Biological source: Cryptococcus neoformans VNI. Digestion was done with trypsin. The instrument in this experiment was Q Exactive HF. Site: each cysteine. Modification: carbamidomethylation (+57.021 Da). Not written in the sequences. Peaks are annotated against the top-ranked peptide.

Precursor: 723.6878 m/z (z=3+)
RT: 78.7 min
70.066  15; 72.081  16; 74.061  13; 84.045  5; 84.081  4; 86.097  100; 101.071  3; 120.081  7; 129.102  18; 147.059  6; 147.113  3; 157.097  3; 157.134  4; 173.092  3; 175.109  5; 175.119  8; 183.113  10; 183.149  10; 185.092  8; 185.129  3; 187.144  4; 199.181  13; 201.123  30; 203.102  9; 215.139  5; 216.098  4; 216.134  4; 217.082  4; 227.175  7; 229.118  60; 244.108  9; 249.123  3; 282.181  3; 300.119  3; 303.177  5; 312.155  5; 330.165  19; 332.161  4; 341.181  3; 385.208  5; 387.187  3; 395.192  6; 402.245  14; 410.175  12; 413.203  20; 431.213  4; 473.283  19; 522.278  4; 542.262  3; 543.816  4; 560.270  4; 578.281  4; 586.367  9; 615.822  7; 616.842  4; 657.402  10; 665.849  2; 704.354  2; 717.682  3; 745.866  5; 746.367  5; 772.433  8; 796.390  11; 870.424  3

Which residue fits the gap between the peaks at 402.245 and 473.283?
The match is alanine (A): gap 71.038, residue mass 71.037.

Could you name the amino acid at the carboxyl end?
Arginine, written R.

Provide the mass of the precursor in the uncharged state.
Subtract 1.00728 from the m/z and multiply the result by 3: 2168.042 Da.

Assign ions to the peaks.
175.119 is y1 +R, 303.177 is y2 +Q, 402.245 is y3 +V, 473.283 is y4 +A, 586.367 is y5 +L, 657.402 is y6 +A, 772.433 is y7 +D, 543.816 is y10++ +SKV, 665.849 is y12++ +DE, 745.866 is y13++ +C, 796.390 is y14++ +T, 229.118 is b2 +LD, 330.165 is b3 +T, 431.213 is b4 +T, 578.281 is b5 +F, 312.155 is b3-H2O, 413.203 is b4-H2O, 560.270 is b5-H2O, 201.123 is a2, 717.682 is precursor-H2O+++, 157.134 is internal AL-CO, 175.109 is internal TT-CO, 185.092 is internal TT-H2O, 185.129 is internal AL, 203.102 is internal TT, 216.134 is internal SK, 217.082 is internal DT, 249.123 is internal TF, 72.081 is V immonium, 74.061 is T immonium, 84.045 is E-H2O immonium, 84.081 is K-NH3 immonium, 86.097 is L/I immonium, 101.071 is Q immonium, 120.081 is F immonium, 746.367 is y13++ M+1

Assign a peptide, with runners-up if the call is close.
LDTTFTCDESKVDALAVQR
Confidence: very strong, 99%
Close rivals: -

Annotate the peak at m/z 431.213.
The signal at m/z 431.213 corresponds to b4, namely the first 4 residues (LDTT), charge 1+.